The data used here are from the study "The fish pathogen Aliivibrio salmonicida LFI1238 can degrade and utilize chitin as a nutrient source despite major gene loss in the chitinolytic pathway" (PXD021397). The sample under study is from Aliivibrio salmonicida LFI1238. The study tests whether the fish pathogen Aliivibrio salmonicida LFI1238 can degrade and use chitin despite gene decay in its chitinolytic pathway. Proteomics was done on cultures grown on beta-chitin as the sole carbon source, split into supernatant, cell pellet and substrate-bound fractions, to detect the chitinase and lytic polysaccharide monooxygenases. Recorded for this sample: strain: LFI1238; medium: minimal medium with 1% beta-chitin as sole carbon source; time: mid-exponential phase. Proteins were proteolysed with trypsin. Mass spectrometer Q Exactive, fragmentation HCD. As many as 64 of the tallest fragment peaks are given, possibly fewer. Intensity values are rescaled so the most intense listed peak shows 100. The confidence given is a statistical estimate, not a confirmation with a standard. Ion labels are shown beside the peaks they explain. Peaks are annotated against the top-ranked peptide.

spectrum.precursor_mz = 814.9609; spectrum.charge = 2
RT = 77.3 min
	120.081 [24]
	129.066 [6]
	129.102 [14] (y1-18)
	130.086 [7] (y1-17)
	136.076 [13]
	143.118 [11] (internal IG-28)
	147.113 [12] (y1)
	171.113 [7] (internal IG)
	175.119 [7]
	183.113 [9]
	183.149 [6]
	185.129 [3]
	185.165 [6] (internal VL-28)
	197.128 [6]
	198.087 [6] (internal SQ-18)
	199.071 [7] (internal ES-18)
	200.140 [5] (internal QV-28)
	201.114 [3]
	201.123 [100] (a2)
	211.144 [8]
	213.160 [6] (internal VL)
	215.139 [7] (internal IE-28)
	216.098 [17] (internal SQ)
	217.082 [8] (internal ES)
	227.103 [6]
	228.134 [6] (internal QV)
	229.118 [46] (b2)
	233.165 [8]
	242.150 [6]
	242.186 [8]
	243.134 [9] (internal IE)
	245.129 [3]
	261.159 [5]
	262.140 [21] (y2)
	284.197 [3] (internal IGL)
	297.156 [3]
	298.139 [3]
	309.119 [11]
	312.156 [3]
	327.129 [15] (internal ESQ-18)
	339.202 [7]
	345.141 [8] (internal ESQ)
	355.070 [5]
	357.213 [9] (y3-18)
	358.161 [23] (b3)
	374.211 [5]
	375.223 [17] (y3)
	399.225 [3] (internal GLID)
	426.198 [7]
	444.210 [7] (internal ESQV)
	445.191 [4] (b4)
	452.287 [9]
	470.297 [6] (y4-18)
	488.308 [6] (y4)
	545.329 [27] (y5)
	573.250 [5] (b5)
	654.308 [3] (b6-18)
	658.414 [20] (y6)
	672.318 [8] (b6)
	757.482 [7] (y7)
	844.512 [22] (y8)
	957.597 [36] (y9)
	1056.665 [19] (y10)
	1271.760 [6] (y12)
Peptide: DIESQVLSVIGLIDK, probability 99%
Modifications: none; Error: +2.5 ppm; Intensity explained: 76%; Bonds covered: 13 of 14; Organism: Aliivibrio salmonicida; Neutral mass: 1627.907 Da